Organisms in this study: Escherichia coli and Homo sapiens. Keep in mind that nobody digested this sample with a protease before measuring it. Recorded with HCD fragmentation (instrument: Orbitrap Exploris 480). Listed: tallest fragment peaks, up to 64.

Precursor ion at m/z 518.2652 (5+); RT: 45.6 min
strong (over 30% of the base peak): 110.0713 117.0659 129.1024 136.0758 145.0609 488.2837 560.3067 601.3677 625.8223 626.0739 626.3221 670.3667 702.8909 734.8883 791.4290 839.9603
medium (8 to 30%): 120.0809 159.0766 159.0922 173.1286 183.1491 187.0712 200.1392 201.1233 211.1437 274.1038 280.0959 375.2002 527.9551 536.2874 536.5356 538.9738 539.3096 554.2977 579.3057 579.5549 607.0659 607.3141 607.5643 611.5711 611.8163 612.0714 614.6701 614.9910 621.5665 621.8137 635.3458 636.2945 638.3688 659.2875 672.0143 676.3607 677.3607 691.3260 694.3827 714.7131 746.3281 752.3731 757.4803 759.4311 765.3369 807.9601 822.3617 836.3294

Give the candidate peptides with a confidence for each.
- SGETAKGDYPLEAVRM(+15.99)QHLIARE (99%)

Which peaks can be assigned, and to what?
immonium Y	136.08
y12(2+)	734.89
y14(3+)	560.31
b2	145.06
y12-CH4SO(2+)	702.89
y4	488.28
a2	117.07
y11(2+)	670.37
y13(2+)	791.43
immonium H	110.07
y14(2+)	839.96
y5	601.37
y13-CH4SO(2+)	759.43
y11-CH4SO(2+)	638.37
b8	746.33
PL-CO internal	183.15
y17(3+)	672.01
y14-CH4SO(2+)	807.96
GE internal	187.07
y18(3+)	714.71
y13(3+)	527.96
y3	375.20
GE-CO internal	159.08
PL internal	211.14
AK internal	200.14
b3	274.10
y15(3+)	614.67

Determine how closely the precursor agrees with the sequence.
+1.4 ppm, based on a calculated m/z of 518.2645.

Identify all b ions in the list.
b2, b3 and b8.

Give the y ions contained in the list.
y3, y4, y5, y11, y12, y13, y14, y15, y17 and y18.